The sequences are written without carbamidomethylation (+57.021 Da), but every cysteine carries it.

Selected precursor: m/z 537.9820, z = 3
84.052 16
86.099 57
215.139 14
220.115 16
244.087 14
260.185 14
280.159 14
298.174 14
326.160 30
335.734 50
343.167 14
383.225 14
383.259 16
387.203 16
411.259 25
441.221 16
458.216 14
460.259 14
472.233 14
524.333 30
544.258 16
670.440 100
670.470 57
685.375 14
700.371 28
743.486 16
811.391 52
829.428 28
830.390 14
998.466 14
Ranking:
#1 WVTALEEIPSLIIK (tentative, 60%)
#2 another sequence or form (tentative, 40%)
Ion assignments: [(86.099, "immonium L/I"), (298.174, "int IPS"), (335.734, "y6^2"), (383.259, "y7-H2O^2"), (387.203, "b3"), (411.259, "int IPSL"), (670.440, "y6"), (700.371, "b6"), (811.391, "b7-H2O")]

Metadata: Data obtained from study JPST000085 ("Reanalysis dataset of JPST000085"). The sample was taken from Homo sapiens. iPSC (585A1) protein digest analysed without prefractionation on a 2-m monolithic silica C18 capillary column, TripleTOF 5600; searched with ProteinPilot, X!Tandem and Comet against UniProt/Swiss-Prot human, 1% FDR. Recorded for this sample: strain: 585A1 induced pluripotent stem cell line; material: cells. Cleaved with trypsin. Data acquired on TripleTOF 5600.